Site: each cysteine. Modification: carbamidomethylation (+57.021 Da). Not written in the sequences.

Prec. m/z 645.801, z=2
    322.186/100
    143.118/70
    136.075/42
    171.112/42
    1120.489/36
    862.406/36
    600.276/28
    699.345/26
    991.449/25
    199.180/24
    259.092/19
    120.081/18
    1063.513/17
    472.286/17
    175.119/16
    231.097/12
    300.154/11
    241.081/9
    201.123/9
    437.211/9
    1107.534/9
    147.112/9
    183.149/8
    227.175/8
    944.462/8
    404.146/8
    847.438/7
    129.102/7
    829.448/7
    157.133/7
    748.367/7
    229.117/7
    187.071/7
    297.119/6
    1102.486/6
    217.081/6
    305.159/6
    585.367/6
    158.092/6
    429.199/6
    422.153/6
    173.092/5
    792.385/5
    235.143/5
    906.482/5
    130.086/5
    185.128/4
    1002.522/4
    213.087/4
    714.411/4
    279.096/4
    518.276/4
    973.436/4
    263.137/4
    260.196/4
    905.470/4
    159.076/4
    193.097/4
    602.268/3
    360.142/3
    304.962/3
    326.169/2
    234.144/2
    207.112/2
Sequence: AVEEYVYDFR
Confidence in the match: very strong
Mods: none; Chemical formula: C60H83N13O19; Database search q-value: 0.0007; Measured neutral mass: 1289.587 Da; Termini: one end was not made by the enzyme; Order not shown by the fragments: A1-V2
Explained peaks:
m/z 120.081: immonium F
m/z 136.075: immonium Y
m/z 143.118: a2
m/z 158.092: y1-NH3
m/z 171.112: b2
m/z 175.119: y1
m/z 201.123: int. VE-CO
m/z 229.117: int. VE
m/z 231.097: int. EE-CO
m/z 235.143: int. YV-CO
m/z 241.081: int. EE-H2O
m/z 259.092: int. EE
m/z 263.137: int. YV
m/z 279.096: int. YD
m/z 300.154: b3
m/z 305.159: y2-NH3
m/z 322.186: y2
m/z 404.146: int. EEY-H2O
m/z 422.153: int. EEY
m/z 429.199: b4
m/z 437.211: y3
m/z 600.276: y4
m/z 699.345: y5
m/z 862.406: y6
m/z 973.436: y7-H2O
m/z 991.449: y7
m/z 1102.486: y8-H2O
m/z 1120.489: y8

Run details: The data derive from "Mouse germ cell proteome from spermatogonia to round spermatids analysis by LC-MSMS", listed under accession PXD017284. Organism(s): Mus musculus. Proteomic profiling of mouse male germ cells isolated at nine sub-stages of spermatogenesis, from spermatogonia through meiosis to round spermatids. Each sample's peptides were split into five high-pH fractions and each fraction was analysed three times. Sample details: material: male germ cells; time: round spermatids; fraction: fraction 1. Protease for the digest: trypsin. Acquisition: HCD on Q Exactive HF.